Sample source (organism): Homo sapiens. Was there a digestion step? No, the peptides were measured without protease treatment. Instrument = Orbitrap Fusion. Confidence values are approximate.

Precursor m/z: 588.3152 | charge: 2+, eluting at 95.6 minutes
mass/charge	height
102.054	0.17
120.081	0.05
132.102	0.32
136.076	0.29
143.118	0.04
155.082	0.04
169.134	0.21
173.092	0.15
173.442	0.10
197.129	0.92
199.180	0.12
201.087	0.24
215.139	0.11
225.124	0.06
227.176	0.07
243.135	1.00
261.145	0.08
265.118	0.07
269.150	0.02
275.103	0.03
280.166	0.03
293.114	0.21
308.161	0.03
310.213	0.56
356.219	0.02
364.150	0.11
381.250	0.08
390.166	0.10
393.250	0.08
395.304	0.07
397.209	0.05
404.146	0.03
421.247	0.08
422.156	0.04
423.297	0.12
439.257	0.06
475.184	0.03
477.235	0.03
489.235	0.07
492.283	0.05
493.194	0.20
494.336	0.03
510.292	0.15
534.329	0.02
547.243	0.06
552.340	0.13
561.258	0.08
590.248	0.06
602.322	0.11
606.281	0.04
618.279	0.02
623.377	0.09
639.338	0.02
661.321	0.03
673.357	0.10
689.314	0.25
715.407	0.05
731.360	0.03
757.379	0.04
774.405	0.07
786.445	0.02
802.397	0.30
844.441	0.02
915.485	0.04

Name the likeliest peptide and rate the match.
AEYEPVLIEI
Conf.: very strong

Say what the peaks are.
  102.054 imm(E)
  132.102 y1
  136.076 imm(Y)
  173.092 a2
  201.087 b2
  243.135 y2-H2O
  261.145 y2
  310.213 internal PVL
  356.219 y3-H2O
  364.150 b3
  390.166 internal YEP
  404.146 internal EYE-H2O
  422.156 internal EYE
  423.297 internal PVLI
  439.257 internal EPVL
  475.184 b4-H2O
  489.235 internal YEPV
  493.194 b4
  552.340 internal PVLIE
  590.248 b5
  661.321 a6
  689.314 b6
  774.405 a7
  802.397 b7
  915.485 b8

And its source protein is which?
Prosaposin (PSAP, P07602), residues 456 to 465.

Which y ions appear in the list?
y1 and y2.